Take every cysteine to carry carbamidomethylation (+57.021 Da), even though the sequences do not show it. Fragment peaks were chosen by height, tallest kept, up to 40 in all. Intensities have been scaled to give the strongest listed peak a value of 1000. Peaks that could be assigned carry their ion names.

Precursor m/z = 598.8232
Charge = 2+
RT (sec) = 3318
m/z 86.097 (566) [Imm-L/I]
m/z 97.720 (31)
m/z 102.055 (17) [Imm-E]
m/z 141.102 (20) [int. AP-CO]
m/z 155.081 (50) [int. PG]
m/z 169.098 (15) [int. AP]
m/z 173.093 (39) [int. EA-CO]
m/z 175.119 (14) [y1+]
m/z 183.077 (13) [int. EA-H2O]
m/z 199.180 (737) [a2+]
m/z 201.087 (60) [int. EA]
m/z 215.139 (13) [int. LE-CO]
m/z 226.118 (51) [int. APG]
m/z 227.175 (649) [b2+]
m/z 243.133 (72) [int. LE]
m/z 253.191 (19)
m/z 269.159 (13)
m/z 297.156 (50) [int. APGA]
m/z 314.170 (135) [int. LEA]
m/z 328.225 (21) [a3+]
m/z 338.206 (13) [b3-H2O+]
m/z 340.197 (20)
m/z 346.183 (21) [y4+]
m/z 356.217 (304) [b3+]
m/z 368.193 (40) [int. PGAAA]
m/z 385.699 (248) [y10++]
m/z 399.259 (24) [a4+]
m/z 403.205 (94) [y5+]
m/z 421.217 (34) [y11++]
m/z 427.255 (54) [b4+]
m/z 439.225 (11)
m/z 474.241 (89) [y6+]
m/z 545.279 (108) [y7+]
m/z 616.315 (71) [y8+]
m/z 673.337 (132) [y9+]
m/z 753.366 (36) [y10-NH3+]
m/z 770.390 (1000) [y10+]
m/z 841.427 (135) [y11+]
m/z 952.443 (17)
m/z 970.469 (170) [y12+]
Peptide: LLEAPGAAAGGGGR
ID confidence: 99%
Modifications: none
Precursor mass error: +0.8 ppm
Intensity explained: 98%
Cleavages seen: 10 of 13
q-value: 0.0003
Taxon: Chlamydomonas reinhardtii
Observed mass: 1195.632 Da
Residues whose order the peaks leave open: none

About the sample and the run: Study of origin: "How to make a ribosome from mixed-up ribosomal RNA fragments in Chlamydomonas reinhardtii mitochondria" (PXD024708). The biological material was derived from Chlamydomonas reinhardtii. Protein digestion was performed with trypsin. The instrument was Q Exactive.